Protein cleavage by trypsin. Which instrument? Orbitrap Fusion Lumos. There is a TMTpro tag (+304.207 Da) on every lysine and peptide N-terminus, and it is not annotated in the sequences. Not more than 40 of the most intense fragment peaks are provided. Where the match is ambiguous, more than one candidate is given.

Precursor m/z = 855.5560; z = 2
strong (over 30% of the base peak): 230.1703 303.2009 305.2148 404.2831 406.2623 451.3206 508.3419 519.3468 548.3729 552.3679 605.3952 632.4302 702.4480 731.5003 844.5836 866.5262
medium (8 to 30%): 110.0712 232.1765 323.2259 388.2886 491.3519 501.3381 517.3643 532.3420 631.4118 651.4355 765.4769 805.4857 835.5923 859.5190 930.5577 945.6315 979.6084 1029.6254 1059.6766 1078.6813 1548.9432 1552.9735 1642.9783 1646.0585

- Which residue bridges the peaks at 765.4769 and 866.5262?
  Here the gap is 101.0493, a match for threonine (T) with its residue mass of 101.0477.

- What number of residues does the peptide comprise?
  Residue count: 10.

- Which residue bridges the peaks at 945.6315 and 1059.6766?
  Delta = 114.0451; match: asparagine (N) (residue mass 114.0429).

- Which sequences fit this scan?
  TLIVLTNVTK - 99%

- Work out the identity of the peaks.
  y(1) +K at 451.32; y(2) +T at 552.37; y(3) +V at 651.44; y(4) +N at 765.48; y(5) +T at 866.53; y(6) +L at 979.61; y(7) +V at 1078.68; b(1) +T at 406.26; b(2) +L at 519.35; b(3) +I at 632.43; b(4) +V at 731.50; b(5) +L at 844.58; b(6) +T at 945.63; b(7) +N at 1059.68; b(2)-H2O at 501.34; a(2) at 491.35; whole tag at 305.21

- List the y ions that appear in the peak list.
  y1, y2, y3, y4, y5, y6 and y7.

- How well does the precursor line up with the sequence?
  The deviation from the calculated m/z of 855.5547 is +1.5 ppm.

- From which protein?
  Motile sperm domain-containing protein 2 (Mospd2, Q9CWP6), residues 348 to 357.

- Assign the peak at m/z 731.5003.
  At m/z 731.5003 the ion is b(4), which denotes the first 4 residues (TLIV), charge 1+.